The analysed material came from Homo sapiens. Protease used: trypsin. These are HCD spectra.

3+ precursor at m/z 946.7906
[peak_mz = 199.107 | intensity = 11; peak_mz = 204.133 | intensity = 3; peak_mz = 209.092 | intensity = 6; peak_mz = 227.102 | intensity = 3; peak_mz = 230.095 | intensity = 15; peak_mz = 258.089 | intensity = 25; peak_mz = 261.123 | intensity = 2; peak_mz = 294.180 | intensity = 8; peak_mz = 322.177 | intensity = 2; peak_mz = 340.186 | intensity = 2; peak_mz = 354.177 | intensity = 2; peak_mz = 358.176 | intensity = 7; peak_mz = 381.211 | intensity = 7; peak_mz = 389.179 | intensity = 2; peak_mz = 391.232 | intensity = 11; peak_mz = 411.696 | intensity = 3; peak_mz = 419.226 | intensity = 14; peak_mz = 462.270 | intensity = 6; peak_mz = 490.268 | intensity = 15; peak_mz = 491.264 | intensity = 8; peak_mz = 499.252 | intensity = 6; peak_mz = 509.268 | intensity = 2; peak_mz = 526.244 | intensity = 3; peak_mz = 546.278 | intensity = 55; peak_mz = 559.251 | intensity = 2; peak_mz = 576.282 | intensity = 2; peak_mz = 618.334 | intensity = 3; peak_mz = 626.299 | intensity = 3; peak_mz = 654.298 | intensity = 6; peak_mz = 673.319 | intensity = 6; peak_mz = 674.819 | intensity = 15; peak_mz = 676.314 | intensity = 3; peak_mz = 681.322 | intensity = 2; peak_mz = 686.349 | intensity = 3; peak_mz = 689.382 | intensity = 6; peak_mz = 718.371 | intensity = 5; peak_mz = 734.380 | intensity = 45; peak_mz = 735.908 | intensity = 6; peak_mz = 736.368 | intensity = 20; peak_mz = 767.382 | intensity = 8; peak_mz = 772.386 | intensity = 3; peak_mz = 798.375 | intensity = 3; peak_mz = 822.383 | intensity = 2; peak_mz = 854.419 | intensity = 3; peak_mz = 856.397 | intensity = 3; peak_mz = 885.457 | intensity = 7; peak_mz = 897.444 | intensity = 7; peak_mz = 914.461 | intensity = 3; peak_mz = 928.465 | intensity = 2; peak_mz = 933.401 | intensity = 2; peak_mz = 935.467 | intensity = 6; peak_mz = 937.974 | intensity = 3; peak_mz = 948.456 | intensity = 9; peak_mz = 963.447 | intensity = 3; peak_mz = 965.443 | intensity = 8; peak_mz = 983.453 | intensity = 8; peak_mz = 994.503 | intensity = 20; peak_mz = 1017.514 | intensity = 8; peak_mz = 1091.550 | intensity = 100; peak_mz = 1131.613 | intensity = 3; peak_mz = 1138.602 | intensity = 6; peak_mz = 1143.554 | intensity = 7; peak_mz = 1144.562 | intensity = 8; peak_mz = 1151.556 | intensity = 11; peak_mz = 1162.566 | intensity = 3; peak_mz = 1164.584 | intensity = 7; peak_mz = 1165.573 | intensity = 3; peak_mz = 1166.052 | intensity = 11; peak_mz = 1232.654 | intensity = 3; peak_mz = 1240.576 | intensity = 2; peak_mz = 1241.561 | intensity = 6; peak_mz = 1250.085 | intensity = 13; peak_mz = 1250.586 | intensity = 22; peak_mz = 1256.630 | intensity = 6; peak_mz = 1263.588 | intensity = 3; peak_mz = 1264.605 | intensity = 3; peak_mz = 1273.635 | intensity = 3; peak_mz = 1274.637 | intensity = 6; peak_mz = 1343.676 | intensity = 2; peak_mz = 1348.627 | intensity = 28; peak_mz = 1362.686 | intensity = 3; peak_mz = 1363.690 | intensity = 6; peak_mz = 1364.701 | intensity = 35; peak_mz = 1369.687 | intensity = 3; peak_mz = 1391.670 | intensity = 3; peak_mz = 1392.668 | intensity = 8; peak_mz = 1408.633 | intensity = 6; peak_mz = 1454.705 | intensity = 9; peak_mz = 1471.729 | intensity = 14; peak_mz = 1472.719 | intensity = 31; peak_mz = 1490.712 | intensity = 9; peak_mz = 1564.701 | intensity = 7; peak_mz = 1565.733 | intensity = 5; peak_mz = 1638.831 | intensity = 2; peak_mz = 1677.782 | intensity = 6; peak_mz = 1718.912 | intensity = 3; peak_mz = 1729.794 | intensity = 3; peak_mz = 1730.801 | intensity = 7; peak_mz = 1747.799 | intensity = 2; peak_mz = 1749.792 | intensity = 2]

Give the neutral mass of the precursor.
Result 2837.350 Da; calc: (m/z − 1.00728) × 3.

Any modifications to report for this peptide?
Yes. Modification entry: carbamidomethylation on C15.

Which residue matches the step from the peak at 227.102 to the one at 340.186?
The gap comes to 113.084. The residue that fits is leucine or isoleucine (L/I), residue mass 113.084.

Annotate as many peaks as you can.
199.107 a2+, 209.092 b2-H2O+, 227.102 b2+, 230.095 internal PC(cam)-CO, 258.089 internal PC(cam), 261.123 internal PY, 294.180 y2+, 322.177 b3-H2O+, 340.186 b3+, 354.177 internal PQQ, 358.176 internal PPY, 381.211 y3+, 389.179 internal PYQ, 419.226 b4-H2O+, 490.268 b5-H2O+, 491.264 y4-H2O+, 509.268 y4+, 546.278 y9++, 626.299 y10++, 654.298 internal PYQHQ, 674.819 y11++, 734.380 y6+, 767.382 internal PYQHQL, 897.444 y7+, 963.447 y16-NH3++, 994.503 y8+, 1091.550 y9+, 1143.554 b10-H2O+, 1144.562 b10-H2O+ isotope, 1166.052 y19++, 1241.561 y21-NH3++, 1250.085 y21++, 1250.586 y21++ isotope, 1256.630 b11-H2O+, 1274.637 b11+, 1343.676 b12-H2O+, 1348.627 y11+, 1472.719 b13-H2O+, 1490.712 b13+, 1564.701 y13+, 1677.782 y14+, 1729.794 b15-H2O+, 1730.801 b15-NH3+, 1747.799 b15+

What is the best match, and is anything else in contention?
EPLPAPYQHQLSEPC(cam)PPYPQQSFK (prob. 0.99)
Probable second peptide in the scan: LAENAC(cam)TLADLTEGQVGK [z=2] - 204.133 y2+, 499.252 b5+, 718.371 y7+, 1017.514 y10+, 1391.670 y13+